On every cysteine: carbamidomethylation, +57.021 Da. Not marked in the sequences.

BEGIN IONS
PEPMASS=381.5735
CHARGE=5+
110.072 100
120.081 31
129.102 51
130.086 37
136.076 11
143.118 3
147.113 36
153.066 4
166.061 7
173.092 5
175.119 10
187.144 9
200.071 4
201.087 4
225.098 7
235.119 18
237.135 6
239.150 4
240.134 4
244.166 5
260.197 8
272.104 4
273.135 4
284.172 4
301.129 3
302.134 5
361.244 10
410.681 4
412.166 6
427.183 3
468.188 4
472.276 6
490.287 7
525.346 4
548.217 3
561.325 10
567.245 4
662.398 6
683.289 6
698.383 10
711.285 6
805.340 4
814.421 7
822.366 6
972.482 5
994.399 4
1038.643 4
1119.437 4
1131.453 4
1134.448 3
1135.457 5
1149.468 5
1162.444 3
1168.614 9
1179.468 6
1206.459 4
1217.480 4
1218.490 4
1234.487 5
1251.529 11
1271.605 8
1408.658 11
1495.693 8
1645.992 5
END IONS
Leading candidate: M(ox)NFSHGSHEYHAETIK
Certainty: 0.99
Other contenders: none close
PTMs: oxidation on M1
Molecular formula: C82H118N24O27S
Monoisotopic mass: 1902.8319 Da
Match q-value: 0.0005
Observed mass: 1902.831 Da
Fragment matches:
H immonium	110.072
F immonium	120.081
y1-H2O	129.102
y1-NH3	130.086
Y immonium	136.076
y1	147.113
int AE-CO	173.092
int AE	201.087
int SH	225.098
y4-NH3 2+	237.135
y2	260.197
int YH-CO	273.135
int YH	301.129
int AET	302.134
y3	361.244
y4-H2O	472.276
y4	490.287
y5	561.325
y6	698.383
y8-H2O	972.482
b10	1206.459
y11	1271.605
y12	1408.658
y13	1495.693

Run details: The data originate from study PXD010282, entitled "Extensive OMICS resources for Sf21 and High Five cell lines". The study covers Spodoptera frugiperda and Trichoplusia ni. Sample details: strain: Sf21; material: cells; extract: tryptic peptides, high pH reversed-phase prefractionated; method: MaxQuant Andromeda peak list, HCD FTMS. The proteins were cleaved with trypsin. The peak lists were processed by MaxQuant, which moves fragments of known charge to their 1+ m/z.